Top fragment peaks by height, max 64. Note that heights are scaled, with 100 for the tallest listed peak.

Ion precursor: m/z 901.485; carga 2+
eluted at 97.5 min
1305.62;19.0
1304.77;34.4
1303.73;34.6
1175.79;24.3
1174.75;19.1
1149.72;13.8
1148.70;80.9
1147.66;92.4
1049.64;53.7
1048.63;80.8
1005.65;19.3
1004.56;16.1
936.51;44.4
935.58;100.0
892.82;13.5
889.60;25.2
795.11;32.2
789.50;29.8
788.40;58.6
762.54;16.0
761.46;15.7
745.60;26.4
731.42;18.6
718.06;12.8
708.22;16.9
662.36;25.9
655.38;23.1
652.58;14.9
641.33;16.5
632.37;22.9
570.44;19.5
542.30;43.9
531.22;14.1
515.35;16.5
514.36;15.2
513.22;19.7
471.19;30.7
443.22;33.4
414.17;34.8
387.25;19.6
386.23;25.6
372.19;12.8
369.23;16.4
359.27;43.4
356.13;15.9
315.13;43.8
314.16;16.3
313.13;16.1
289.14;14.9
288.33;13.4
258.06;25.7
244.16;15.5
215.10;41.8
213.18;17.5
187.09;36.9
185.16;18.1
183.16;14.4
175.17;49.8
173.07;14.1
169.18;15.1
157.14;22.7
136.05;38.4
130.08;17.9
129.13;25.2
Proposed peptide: IAGPC(cam)GVVIFGVTGDLAR
Probability correct: 0.99
Mods: carbamidomethylation on C5 | Chemical formula: C80H132N22O23S | Monoisotopic mass: 1800.9556 Da | Source protein: Glucose-6-phosphate 1-dehydrogenase (zwf, I7G198) | Residues: 27-44 | Taxon: Mycolicibacterium smegmatis | Precursor neutral mass: 1800.955 Da
Ion assignments:
  157.14 a2 or y1-H2O
  175.17 y1
  185.16 b2
  359.27 y3
  513.22 y5-H2O
  531.22 y5
  632.37 y6
  652.58 y13++
  655.38 b7
  731.42 y7
  788.40 y8
  789.50 y8 13C
  892.82 p-H2O++
  935.58 y9
  936.51 y9 13C
  1048.63 y10
  1049.64 y10 13C
  1147.66 y11
  1148.70 y11 13C
  1303.73 y13
  1304.77 y13 13C

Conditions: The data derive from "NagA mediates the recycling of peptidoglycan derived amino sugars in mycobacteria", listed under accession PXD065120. The sample originates from Mycolicibacterium smegmatis. Proteolytic enzyme: trypsin. Acquisition was done on Orbitrap Fusion. Fragments were measured at unit resolution, so match them within 0.5 m/z.